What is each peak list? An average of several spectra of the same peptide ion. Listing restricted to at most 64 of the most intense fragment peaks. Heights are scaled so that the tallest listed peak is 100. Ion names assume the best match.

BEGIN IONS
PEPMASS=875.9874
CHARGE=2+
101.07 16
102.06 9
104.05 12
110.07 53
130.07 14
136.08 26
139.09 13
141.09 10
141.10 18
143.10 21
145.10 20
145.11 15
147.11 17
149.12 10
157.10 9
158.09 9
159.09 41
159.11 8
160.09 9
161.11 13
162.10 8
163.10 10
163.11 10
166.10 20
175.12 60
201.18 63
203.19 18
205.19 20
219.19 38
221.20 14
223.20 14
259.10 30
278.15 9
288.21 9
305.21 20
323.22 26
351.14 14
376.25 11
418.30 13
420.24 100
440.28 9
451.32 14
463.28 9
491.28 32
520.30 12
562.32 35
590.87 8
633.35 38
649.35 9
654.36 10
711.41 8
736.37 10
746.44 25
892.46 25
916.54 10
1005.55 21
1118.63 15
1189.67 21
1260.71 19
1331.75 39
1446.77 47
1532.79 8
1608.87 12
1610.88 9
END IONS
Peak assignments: 420.24 -> b1, 175.12 -> y1, 1331.75 -> y13, 633.35 -> b4, 562.32 -> b3, 491.28 -> b2, 746.44 -> b5, 892.46 -> y8, 1005.55 -> y9, 1189.67 -> y11, 305.21 -> intact tag, 1260.71 -> y12, 1118.63 -> y10, 520.30 -> y4, 104.05 -> immonium M, 916.54 -> b7, 736.37 -> y6, 158.09 -> y1-NH3, 288.21 -> y2, 102.06 -> immonium E, 463.28 -> a2
Best match: [iTRAQ8plex]-DAAALLGVSEMTIR, probability 99%
Molecular formula: C68[13C]7H131N20[15N]O24S | Calculated mass: 1749.9602 Da | Intensity explained: 41% | Backbone bonds with an ion: 11 of 13 | Source protein: Deoxyribose operon repressor (deoR, P0ACK5) | Residues: 26-39 | Stretches of unproven order: S9-E10, M11-T12

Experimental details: Source organism: Escherichia coli. Fragmentation used: HCD.